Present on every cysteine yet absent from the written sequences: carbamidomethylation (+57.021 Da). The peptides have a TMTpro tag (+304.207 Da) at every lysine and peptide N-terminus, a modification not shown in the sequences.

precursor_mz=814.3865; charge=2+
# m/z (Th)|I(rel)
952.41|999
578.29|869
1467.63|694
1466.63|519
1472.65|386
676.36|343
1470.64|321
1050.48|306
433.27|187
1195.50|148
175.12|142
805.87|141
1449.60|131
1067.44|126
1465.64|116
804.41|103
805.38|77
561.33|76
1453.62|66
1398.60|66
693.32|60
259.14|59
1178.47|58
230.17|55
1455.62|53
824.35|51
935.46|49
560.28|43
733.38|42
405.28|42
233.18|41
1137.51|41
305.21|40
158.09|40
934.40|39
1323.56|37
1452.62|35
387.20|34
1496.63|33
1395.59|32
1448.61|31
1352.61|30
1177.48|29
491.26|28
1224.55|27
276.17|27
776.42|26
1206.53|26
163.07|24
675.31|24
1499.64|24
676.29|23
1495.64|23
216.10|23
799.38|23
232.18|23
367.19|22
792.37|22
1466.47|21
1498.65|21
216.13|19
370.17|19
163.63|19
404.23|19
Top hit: QQDGAMDSSQTR 99%
Elemental formula: C57[13C]7H107N19[15N]2O26S; Precursor error: -0.5 ppm; Explained intensity: 60%; Bonds covered: 11 of 11; Protein: Calcium-transporting ATPase (Atp2b3, Q0VF55); Protein positions: 308-319; Species: Mus musculus; Observed mass: 1626.758 Da; Residues the ladder does not order: none
Peak identities: y1-NH3 = 158.09; y1 = 175.12; internal SQ = 216.10; y2-NH3 = 259.14; y2 = 276.17; cleaved tag = 305.21; y3-NH3 = 387.20; y3 = 404.23; a1 = 405.28; b1 = 433.27; y4 = 491.26; y5-H2O = 560.28; b2 = 561.33; y5 = 578.29; y6-H2O = 675.31; y6-NH3 = 676.29; b3 = 676.36; y6 = 693.32; b4 = 733.38; a5 = 776.42; b5 = 804.41; precursor-H2O^2+ = 805.38; precursor-NH3^2+ = 805.87; y7 = 824.35; y9-H2O = 934.40; b6 = 935.46; y9 = 952.41; b7 = 1050.48; y10 = 1067.44; b8 = 1137.51; y11-H2O = 1177.48; y11-NH3 = 1178.47; y11 = 1195.50; b9-H2O = 1206.53; b9 = 1224.55; b10 = 1352.61

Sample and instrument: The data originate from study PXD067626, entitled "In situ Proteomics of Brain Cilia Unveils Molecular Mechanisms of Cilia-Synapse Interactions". Species: Mus musculus. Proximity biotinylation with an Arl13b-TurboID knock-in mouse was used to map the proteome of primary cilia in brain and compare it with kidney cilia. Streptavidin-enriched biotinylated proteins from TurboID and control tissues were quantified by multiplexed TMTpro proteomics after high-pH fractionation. Sample conditions: extract: streptavidin-enriched biotinylated proteins; fraction: fraction 1. Proteolysis was carried out with trypsin. Fragmentation by HCD.